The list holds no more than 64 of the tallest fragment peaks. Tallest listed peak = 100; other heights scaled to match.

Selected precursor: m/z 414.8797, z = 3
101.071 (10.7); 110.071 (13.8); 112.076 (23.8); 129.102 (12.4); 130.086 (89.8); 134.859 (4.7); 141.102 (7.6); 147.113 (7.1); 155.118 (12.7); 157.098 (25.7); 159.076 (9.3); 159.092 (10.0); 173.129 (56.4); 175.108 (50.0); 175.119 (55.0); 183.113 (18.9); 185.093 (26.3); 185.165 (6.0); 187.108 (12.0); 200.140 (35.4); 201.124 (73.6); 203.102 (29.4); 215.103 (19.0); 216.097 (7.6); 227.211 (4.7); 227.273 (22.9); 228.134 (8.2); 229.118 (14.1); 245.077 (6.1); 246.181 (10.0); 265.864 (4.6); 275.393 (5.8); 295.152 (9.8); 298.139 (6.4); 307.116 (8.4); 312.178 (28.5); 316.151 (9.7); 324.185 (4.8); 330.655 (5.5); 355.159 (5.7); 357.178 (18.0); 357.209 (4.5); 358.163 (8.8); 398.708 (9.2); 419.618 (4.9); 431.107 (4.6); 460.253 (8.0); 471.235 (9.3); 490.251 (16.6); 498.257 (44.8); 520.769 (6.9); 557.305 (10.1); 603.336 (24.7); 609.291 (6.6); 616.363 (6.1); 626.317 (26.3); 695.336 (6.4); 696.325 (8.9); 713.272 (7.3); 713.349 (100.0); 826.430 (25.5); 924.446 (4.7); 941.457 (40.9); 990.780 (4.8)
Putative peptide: TTVDISQWHR
Confidence: 99%
Lower-ranked matches: none in contention
Modified residues: none | Chemical formula: C54H83N17O17 | Calculated mass: 1241.6153 Da | Bonds covered: 8 of 9 | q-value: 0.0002 | Residues the ladder does not order: none
Explained peaks:
* 101.071 = imm Q
* 110.071 = imm H
* 159.092 = imm W
* 173.129 = int(TV-CO)
* 175.108 = a2
* 175.119 = y1
* 183.113 = int(TV-H2O)
* 185.093 = b2-H2O
* 187.108 = int(VD-CO)
* 201.124 = int(TV)
* 203.102 = b2
* 215.103 = int(VD)
* 216.097 = int(SQ)
* 229.118 = int(DI)
* 295.152 = y2-NH3
* 298.139 = int(TVD-H2O)
* 312.178 = y2
* 316.151 = int(TVD)
* 357.178 = y5(2+)
* 471.235 = y7(2+)
* 498.257 = y3
* 520.769 = y8(2+)
* 609.291 = y4-NH3
* 626.317 = y4
* 695.336 = y5-H2O
* 696.325 = y5-NH3
* 713.349 = y5
* 826.430 = y6
* 941.457 = y7

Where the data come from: Proteolysis was carried out with trypsin. The spectra were recorded with HCD fragmentation.